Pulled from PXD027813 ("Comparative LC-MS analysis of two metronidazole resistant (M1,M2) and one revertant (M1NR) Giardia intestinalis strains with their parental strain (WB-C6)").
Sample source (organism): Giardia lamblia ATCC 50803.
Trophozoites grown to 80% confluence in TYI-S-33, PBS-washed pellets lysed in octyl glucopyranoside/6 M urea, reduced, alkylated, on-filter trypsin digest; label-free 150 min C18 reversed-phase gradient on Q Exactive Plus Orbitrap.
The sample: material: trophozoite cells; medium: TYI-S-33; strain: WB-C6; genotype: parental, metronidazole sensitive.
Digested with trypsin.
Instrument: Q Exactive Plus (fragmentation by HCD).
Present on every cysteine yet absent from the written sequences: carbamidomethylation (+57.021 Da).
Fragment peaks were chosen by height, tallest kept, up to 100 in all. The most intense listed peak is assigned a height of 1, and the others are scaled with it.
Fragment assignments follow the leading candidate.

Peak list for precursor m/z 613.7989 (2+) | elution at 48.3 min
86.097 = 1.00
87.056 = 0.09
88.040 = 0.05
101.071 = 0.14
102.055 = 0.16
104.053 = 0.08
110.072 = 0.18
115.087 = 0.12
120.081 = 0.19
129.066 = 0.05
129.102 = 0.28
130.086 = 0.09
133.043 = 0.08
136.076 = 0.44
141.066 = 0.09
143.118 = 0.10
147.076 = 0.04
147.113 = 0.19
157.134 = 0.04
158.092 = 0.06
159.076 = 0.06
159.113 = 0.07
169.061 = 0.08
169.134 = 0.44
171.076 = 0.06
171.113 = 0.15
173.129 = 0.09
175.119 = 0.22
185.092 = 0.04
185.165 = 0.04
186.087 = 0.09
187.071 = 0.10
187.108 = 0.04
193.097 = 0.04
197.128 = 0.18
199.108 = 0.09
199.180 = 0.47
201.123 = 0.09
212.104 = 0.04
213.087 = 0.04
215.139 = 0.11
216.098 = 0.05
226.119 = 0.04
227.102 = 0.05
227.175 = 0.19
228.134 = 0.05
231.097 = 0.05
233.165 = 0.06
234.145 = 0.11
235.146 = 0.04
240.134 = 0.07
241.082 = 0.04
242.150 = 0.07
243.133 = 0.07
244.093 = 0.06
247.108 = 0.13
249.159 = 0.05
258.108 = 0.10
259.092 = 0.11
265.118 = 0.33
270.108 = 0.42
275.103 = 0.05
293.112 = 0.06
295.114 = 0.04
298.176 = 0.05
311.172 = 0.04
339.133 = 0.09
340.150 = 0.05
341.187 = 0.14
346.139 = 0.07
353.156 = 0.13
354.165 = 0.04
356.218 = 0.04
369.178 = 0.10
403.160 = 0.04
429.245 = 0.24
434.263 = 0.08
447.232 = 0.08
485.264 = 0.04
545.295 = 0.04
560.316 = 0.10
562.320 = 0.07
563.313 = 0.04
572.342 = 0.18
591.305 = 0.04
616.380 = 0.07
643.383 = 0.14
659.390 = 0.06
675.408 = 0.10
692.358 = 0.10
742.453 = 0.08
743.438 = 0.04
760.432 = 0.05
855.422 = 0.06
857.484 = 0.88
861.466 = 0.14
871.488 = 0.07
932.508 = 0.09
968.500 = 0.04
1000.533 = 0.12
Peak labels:
86.097  imm. L/I
88.040  imm. D
102.055  a(1)
136.076  imm. Y
158.092  y(1)-NH3
175.119  y(1)
231.097  a(2)
241.082  b(2)-H2O
259.092  b(2)
354.165  b(3)-H2O
591.305  y(5)
692.358  y(6)
855.422  y(7)
968.500  y(8)
Peptide candidates: {"EELYTSDTLR": 0.99}
Modified residues: none
Calculated monoisotopic mass: 1225.5826 Da
Precursor mass error: +0.5 ppm
Explained intensity: 20%
Cleavages seen: 5 of 9
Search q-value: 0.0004
Protein: arginine--tRNA ligase (GL50803_0010521, A8B9N2)
Protein positions: 516-525
Species: Giardia intestinalis